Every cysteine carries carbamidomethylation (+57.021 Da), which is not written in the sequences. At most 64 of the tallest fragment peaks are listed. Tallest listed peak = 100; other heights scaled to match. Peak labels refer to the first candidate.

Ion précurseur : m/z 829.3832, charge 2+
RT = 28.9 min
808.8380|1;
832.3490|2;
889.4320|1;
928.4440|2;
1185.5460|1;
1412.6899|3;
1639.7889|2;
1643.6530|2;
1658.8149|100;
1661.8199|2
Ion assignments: no ion series assigned
Match: GCTNYGIGSVAASLCK (tentative)

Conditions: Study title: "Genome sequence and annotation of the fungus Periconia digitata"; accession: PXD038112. The analysed material came from Periconia digitata. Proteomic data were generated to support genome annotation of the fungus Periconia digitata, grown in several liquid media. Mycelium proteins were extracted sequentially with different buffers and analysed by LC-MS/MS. Sample details: strain: Y3 (CNCM I-4278); material: mycelium. Protein cleavage by trypsin. Analysis was carried out on timsTOF Pro.